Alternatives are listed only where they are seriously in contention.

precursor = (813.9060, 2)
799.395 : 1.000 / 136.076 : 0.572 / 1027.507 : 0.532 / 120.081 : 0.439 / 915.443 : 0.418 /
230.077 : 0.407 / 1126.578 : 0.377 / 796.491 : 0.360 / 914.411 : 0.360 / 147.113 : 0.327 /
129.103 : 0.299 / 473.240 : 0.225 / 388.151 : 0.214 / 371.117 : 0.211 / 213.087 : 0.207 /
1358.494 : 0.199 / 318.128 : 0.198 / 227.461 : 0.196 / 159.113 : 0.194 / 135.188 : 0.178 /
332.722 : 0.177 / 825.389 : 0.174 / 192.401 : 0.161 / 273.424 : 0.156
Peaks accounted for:
- y7, 799.395
- Y immonium, 136.076
- y9, 1027.507
- F immonium, 120.081
- b2, 230.077
- y10, 1126.578
- y1, 147.113
- y1-H2O, 129.103
- b4, 388.151
- b4-NH3, 371.117
- internal-DP, 213.087
Shortlist:
  DNTGLVLDPYFSGTK	secure, 99%
Modified residues: none | Elemental formula: C73H111N17O25 | Mass error: +2.3 ppm | Explained intensity: 60% | Cleavages seen: 6 of 14 | Precursor neutral mass: 1625.797 Da

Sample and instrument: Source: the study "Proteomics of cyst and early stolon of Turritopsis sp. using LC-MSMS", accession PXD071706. The sample: organism: Turritopsis sp; material: early stolon; treatment: mechanical injury. The peptides come from proteins digested with trypsin. Instrument used: LTQ Orbitrap. Fragmentation used: HCD.